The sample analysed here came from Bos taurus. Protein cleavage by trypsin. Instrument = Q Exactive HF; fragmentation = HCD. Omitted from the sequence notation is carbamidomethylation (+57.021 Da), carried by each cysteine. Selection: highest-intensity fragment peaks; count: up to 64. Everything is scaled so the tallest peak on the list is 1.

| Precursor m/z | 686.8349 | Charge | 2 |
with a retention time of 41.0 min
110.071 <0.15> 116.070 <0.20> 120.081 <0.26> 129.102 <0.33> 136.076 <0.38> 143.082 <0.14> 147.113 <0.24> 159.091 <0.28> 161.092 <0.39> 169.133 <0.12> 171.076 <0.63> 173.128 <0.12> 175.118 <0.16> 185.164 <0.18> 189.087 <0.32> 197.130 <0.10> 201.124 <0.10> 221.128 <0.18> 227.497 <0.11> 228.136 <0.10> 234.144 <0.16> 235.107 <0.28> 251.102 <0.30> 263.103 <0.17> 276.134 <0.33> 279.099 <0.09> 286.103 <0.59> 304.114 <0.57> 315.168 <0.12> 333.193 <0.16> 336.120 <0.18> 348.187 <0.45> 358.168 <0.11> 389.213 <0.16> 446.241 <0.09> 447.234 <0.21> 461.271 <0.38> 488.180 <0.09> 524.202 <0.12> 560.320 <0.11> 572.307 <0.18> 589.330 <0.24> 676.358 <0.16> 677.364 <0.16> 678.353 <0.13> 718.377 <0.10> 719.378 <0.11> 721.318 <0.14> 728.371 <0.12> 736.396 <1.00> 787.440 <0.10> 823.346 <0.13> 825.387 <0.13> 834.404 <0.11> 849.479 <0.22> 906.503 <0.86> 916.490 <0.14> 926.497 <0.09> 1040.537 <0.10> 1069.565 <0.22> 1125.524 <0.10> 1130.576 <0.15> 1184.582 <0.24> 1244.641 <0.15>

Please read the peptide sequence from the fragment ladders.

Precursor (2+) at m/z 686.8349: neutral mass 1371.655 Da.

y series read C-terminus first; origin at water plus a proton (19.018):
y1 147.113: +128.095 = K
y2 234.144: +87.031 = S
y3 348.187: +114.043 = N
y4 461.271: +113.084 = L/I
y5 589.330: +128.059 = Q
y6 736.396: +147.066 = F
y7 849.479: +113.083 = L/I
y8 906.503: +57.024 = G
y9 1069.565: +163.062 = Y
y10 1184.582: +115.017 = D
Last y -> MH+ (whole peptide): 188.08 = possibly G + M, or S + T

b ladder from the N-terminus, baseline proton = 1.007:
b2 189.087: +188.080 = possibly G + M, or S + T
b3 304.114: +115.027 = D
b5 524.202: +220.088 = possibly G + Y

Together the steps give {188.080}DYGLFQLNSK, with each open stretch written as its mass. I and L are not distinguished.

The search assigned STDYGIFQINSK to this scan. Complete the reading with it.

ST weighs 188.080, for the gap of 188.080.
Its calculated mass is 1371.667 Da, and the precursor gives 1371.655.

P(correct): 90%
Labelled peaks: 147.113 -> y1+; 234.144 -> y2+; 348.187 -> y3+; 461.271 -> y4+; 589.330 -> y5+; 736.396 -> y6+; 849.479 -> y7+; 906.503 -> y8+; 1069.565 -> y9+; 1184.582 -> y10+; 189.087 -> b2+; 304.114 -> b3+; 524.202 -> b5+; 129.102 -> y1-H2O+; 572.307 -> y5-NH3+; 719.378 -> y6-NH3+; 171.076 -> b2-H2O+; 286.103 -> b3-H2O+; 161.092 -> a2+; 228.136 -> int IN; 251.102 -> int DY-CO; 276.134 -> int FQ; 279.099 -> int DY; 315.168 -> int INS; 336.120 -> int DYG; 446.241 -> int GIFQ; 120.081 -> imm(F); 136.076 -> imm(Y)
Looks chimeric with: KNDVENILNWK/2 at m/z 686.86, with 333.193 -> y2+; 447.234 -> y3+; 560.320 -> y4+; 787.440 -> y6+; 916.490 -> y7+; 926.497 -> b8+; 1040.537 -> b9+; 1130.576 -> y9+